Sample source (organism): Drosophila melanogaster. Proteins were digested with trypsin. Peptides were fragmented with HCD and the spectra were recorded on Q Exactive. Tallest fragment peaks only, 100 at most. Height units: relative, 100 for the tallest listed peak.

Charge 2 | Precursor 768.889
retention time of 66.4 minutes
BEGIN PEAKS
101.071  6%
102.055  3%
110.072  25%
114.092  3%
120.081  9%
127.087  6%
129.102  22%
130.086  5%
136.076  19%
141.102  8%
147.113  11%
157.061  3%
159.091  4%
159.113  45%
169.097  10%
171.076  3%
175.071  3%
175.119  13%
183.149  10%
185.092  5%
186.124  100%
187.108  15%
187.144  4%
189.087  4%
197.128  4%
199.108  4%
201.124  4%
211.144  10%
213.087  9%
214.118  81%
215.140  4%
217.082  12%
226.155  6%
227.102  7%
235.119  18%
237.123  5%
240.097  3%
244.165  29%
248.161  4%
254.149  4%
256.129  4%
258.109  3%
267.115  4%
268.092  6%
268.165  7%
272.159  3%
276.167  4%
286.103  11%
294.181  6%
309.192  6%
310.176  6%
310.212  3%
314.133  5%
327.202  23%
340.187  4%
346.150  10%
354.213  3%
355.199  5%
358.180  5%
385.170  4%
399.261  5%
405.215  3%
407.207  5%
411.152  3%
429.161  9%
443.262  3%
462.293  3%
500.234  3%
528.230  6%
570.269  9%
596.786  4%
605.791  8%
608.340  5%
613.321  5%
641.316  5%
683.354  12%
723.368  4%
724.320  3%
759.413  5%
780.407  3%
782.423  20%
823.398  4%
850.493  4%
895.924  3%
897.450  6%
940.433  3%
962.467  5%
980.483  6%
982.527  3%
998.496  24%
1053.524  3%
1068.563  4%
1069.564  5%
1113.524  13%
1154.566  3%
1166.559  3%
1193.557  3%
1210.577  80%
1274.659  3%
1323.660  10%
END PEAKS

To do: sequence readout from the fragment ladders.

The precursor sits at m/z 768.889 with charge 2+, so the neutral mass is 1535.763 Da.

y-ion series, C-terminus onward, starting at 19.018 (water plus a proton):
y1 175.119: +156.101 = R
y2 276.167: +101.048 = T
y3 407.207: +131.040 = M
y4 570.269: +163.062 = Y
y5 683.354: +113.085 = L/I
y6 782.423: +99.069 = V
y7 897.450: +115.027 = D
y8 998.496: +101.046 = T
y9 1113.524: +115.028 = D
y10 1210.577: +97.053 = P
y11 1323.660: +113.083 = L/I
Remainder from the last y ion to MH+: 213.11 = a gap that fits G + R, or N + V (order open)

b ions in order from the N-terminus, measured from a proton (1.007):
b2 214.118: +213.111 = a gap that fits G + R, or N + V (order open)
b3 327.202: +113.084 = L/I

Together the steps give <213.111>LPDTDVLYMTR, with each open stretch written as its mass. Read L as L or I.

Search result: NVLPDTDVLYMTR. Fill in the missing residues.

The gap of 213.111 is NV, calculated 213.111.
Whole peptide: calculated 1535.765 Da, measured 1535.763.

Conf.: 0.99
Matched peaks: Y immonium 136.076, y1 175.119, internal-LP-CO 183.149, internal-PD-CO 185.092, a2 186.124, internal-DT-CO 189.087, internal-LP 211.144, internal-PD 213.087, b2 214.118, internal-DT 217.082, y2 276.167, b3-H2O 309.192, b3-NH3 310.176, internal-VLP 310.212, internal-PDT 314.133, b3 327.202, y3 407.207, internal-PDTD 429.161, internal-PDTDV 528.230, y4 570.269, y10-H2O 2+ 596.786, y10 2+ 605.791, internal-PDTDVL 641.316, y5 683.354, y6 782.423, y7 897.450, y8-H2O 980.483, y8 998.496, y9 1113.524, y10-NH3 1193.557, y10 1210.577, y11 1323.660